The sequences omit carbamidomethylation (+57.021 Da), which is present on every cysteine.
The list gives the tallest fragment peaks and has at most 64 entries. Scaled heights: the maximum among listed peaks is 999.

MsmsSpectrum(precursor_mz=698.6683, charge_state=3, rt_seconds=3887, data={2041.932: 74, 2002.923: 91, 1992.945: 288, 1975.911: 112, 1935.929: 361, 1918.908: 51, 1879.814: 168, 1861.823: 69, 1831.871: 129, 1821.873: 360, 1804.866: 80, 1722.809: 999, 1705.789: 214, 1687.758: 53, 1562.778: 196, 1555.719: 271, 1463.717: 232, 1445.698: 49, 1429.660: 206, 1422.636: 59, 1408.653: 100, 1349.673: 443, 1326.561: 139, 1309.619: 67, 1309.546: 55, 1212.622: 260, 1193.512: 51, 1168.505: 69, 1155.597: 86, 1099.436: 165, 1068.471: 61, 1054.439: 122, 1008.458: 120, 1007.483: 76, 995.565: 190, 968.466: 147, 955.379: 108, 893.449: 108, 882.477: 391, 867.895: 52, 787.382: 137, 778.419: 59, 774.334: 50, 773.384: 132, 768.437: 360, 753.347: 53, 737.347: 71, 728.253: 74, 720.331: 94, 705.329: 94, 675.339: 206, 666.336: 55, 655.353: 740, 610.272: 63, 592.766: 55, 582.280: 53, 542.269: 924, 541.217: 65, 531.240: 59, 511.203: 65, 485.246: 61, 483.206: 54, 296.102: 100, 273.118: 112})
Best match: TGNVCVNHGCINLIGFYR
ID confidence: confident, 99%
Modifications: only the fixed ones | Chemical formula: C90H140N28O26S2 | Error: -5.0 ppm | Bond coverage: 15 of 17 | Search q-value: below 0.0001 | Protein: Fibulin-1 (LOC116039765, A0A8D0AT71) | Protein positions: 351-368 | Precursor neutral mass: 2092.983 Da
Ion assignments:
y3: 485.246
y4: 542.269
y5: 655.353
y6: 768.437
y7: 882.477
y8: 995.565
y9: 1155.597
y10: 1212.622
y11: 1349.673
y11(2+): 675.339
y12: 1463.717
y13: 1562.778
y14: 1722.809
y15: 1821.873
y16: 1935.929
y16(2+): 968.466
y17: 1992.945
b3: 273.118
b10: 1099.436
b12: 1326.561
b13(2+): 720.331
y13-17(2+): 773.384
y14-17: 1705.789
y15-17: 1804.866
y16-17: 1918.908
y17-17: 1975.911
b10-18(2+): 541.217
b12-17: 1309.546
b13-17: 1422.636
internal CVNH: 511.203

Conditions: The digesting enzyme was trypsin. The instrument in this experiment was timsTOF Pro.